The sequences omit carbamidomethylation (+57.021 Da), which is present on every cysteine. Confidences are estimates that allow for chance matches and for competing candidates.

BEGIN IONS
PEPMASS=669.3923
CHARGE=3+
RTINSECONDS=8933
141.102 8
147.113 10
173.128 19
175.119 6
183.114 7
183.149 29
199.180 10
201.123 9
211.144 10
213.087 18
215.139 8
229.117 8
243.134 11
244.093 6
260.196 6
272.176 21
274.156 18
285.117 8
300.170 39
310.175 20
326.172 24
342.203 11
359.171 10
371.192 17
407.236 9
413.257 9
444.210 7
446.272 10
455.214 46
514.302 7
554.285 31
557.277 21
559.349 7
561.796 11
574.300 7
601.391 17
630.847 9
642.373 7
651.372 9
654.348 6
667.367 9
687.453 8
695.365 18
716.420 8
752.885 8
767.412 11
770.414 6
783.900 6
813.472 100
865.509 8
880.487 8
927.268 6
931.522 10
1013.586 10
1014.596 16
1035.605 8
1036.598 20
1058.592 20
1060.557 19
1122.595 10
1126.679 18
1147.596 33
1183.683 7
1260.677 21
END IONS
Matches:
  IWLEQPILSLPDLEVLK	99%
Calculated monoisotopic mass: 2005.1500 Da
Precursor error: +2.5 ppm
Explained intensity: 43%
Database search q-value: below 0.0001
Protein: glutamate synthase (ferredoxin) (MEDL_12458, A0A8S3QPV7)
Residues: 575-591
Organism: Mytilus edulis
Observed mass: 2005.155 Da
Residues the ladder does not order: I1-W2, E4-P6, S9-L10, L13-V15
Ion assignments:
813.47	y7
455.21	PDLE internal
300.17	b2
554.29	PDLEV internal
326.17	LPD internal
272.18	a2
1126.68	y10
371.19	LEQ internal
601.39	y5
342.20	LEV internal
767.41	b6
1013.59	y9
147.11	y1
667.37	PDLEVL internal
407.24	y7++
413.26	b3
880.49	b7
716.42	y6
260.20	y2

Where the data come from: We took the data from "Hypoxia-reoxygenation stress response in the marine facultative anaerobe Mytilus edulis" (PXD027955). Material from Mytilus edulis was analysed. Recorded for this sample: material: digestive gland mitochondria; extract: phosphoprotein enrichment; treatment: normoxic control. Proteolysis: trypsin. Acquisition was done on Q Exactive.